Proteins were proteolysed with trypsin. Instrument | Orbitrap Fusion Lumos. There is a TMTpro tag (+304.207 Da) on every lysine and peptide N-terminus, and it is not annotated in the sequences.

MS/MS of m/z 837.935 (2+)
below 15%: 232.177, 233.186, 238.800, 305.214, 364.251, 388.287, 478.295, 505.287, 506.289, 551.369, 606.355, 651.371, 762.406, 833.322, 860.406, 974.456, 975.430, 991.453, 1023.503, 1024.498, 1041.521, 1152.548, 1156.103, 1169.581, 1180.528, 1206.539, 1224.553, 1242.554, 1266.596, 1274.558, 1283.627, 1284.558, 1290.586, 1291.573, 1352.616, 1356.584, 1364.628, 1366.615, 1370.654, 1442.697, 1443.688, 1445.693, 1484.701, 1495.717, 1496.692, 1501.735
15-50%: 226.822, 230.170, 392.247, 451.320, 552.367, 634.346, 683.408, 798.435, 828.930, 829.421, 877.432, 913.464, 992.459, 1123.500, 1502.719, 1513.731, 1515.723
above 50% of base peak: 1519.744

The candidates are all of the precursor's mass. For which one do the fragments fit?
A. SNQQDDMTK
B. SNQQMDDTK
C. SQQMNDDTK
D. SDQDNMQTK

Answer A: SNQQDDMTK.

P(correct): 99%
Fragment matches:
451.320: y1 +K
552.367: y2 +T
683.408: y3 +M
798.435: y4 +D
913.464: y5 +D
1041.521: y6 +Q
1169.581: y7 +Q
1283.627: y8 +N
392.247: b1 +S
506.289: b2 +N
634.346: b3 +Q
762.406: b4 +Q
877.432: b5 +D
992.459: b6 +D
1123.500: b7 +M
1224.553: b8 +T
1023.503: y6-H2O
1024.498: y6-NH3
1152.548: y7-NH3
1266.596: y8-NH3
860.406: b5-NH3
974.456: b6-H2O
975.430: b6-NH3
1206.539: b8-H2O
364.251: a1
478.295: a2
606.355: a3
828.930: precursor-H2O^2
829.421: precursor-NH3^2
305.214: tag ion